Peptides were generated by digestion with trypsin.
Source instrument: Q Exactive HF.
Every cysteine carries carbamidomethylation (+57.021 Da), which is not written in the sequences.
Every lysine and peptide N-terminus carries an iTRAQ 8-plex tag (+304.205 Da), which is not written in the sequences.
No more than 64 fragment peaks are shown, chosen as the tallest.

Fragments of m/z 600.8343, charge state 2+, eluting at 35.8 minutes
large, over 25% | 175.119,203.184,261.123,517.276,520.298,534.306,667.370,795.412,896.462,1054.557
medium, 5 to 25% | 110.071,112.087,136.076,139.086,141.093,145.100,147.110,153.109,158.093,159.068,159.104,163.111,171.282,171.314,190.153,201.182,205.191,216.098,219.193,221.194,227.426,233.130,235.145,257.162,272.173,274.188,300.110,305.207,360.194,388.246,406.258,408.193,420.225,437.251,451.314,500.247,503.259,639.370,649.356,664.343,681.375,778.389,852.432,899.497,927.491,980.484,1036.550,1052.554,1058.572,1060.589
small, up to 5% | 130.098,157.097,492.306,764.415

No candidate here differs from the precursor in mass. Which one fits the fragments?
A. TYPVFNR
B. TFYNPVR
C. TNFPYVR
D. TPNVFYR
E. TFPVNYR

C: TNFPYVR.

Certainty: high
Fragment assignments: 112.087 (immonium R-NH3), 136.076 (immonium Y), 158.093 (y1-NH3), 175.119 (y1), 233.130 (int PY-CO), 257.162 (y2-NH3), 261.123 (int PY), 274.188 (y2), 360.194 (int PYV), 406.258 (b1), 408.193 (int FPY), 420.225 (y3-NH3), 437.251 (y3), 492.306 (a2), 517.276 (y4-NH3), 520.298 (b2), 534.306 (y4), 639.370 (a3), 649.356 (b3-H2O), 664.343 (y5-NH3), 667.370 (b3), 681.375 (y5), 764.415 (b4), 778.389 (y6-NH3), 795.412 (y6), 899.497 (a5), 927.491 (b5)